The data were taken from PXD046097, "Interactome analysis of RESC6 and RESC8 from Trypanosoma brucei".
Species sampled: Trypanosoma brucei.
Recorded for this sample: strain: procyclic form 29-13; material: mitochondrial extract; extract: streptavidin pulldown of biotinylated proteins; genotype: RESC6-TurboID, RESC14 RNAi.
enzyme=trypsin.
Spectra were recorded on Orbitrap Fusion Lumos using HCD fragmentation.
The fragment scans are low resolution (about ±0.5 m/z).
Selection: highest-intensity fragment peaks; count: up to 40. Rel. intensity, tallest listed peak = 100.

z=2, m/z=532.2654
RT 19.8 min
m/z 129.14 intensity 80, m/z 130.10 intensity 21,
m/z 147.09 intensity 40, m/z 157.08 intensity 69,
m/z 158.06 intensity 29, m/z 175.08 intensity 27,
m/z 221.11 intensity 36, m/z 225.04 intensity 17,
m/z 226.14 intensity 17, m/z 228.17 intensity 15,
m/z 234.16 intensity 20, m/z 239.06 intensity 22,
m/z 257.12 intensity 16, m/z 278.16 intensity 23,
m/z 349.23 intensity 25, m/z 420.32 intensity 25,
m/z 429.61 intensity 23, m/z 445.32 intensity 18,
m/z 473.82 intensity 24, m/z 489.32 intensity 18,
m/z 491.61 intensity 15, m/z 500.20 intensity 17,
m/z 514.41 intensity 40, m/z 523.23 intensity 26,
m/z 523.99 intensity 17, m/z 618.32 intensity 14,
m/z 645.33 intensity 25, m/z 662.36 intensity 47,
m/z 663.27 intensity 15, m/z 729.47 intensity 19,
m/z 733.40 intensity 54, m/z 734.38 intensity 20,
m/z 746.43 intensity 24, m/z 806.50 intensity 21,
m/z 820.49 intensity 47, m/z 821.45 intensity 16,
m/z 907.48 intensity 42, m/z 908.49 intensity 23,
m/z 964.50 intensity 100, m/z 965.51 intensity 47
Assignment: VGSSAQNAAMK
Match confidence: secure, 99%
Modifications: none | Formula: C42H74N14O16S | Monoisotopic mass: 1062.5128 Da | Error: +3.2 ppm | Explained intensity: 62% | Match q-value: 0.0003 | Protein match: ATP synthase subunit alpha, mitochondrial (Tb427.07.7420, Q9GS23) | Observed mass: 1062.516 Da | Residues the ladder does not order: Q6-N7
Peak labels: 129.14: a(2), 147.09: y(1), 157.08: b(2), 226.14: b(3)-H2O, 278.16: y(2), 349.23: y(3), 420.32: y(4), 523.23: precursor-H2O^2+, 645.33: y(6)-NH3, 662.36: y(6), 663.27: y(6) iso1, 733.40: y(7), 734.38: y(7) iso1, 820.49: y(8), 821.45: y(8) iso1, 907.48: y(9), 908.49: y(9) iso1, 964.50: y(10), 965.51: y(10) iso1